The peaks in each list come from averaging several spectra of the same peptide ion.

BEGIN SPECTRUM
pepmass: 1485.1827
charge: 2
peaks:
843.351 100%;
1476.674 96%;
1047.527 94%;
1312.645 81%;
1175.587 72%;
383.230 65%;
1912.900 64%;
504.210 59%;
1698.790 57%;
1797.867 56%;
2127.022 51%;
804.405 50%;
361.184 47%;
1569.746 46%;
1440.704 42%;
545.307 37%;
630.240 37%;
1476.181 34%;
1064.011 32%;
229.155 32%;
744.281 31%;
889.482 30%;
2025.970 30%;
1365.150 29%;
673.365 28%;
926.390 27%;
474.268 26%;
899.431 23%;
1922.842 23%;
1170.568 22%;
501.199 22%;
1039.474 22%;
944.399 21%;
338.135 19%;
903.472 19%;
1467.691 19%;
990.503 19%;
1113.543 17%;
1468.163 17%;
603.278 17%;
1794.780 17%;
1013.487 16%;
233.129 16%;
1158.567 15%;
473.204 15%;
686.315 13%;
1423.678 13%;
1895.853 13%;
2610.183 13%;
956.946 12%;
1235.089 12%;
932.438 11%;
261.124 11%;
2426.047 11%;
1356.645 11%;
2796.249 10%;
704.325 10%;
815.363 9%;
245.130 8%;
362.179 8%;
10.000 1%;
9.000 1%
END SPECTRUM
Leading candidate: Q(-17.03)EPYENVTLDVEEQHQGSVMQALGER
How sure: very high
Molecular formula: C125H193N35O47S | Explained intensity: 87% | From protein: Large ribosomal subunit assembly factor BipA (bipA, P0DTT0) | Position in protein: 397-422 | Species: Escherichia coli | Stretches of unproven order: Q1-E2, G24-R26
Fragment annotation: b7 = 843.351 | prec-NH3++ = 1476.674 | y10 = 1047.527 | y12 = 1312.645 | y11 = 1175.587 | y17 = 1912.900 | internal PYEN = 504.210 | y15 = 1698.790 | y16 = 1797.867 | y19 = 2127.022 | y7 = 804.405 | y3 = 361.184 | y14 = 1569.746 | y13 = 1440.704 | y5 = 545.307 | b5 = 630.240 | prec-H2O++ = 1476.181 | y19++ = 1064.011 | b6 = 744.281 | y18 = 2025.970 | y24++ = 1365.150 | y6 = 673.365 | b8-H2O = 926.390 | y4 = 474.268 | y16++ = 899.431 | b16 = 1922.842 | y21++ = 1170.568 | b4 = 501.199 | b9-H2O = 1039.474 | b8 = 944.399 | b3 = 338.135 | y8 = 903.472 | y9 = 990.503 | y20++ = 1113.543 | internal PYENV = 603.278 | b15 = 1794.780 | y18++ = 1013.487 | internal PY-CO = 233.129 | y11-NH3 = 1158.567 | a4 = 473.204 | y13-NH3 = 1423.678 | y17-NH3 = 1895.853 | y17++ = 956.946 | y22++ = 1235.089 | internal PY = 261.124 | y24-NH3++ = 1356.645 | internal PYENVT = 704.325 | a7 = 815.363

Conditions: The biological source of the sample is Escherichia coli. How were the ions fragmented? By HCD.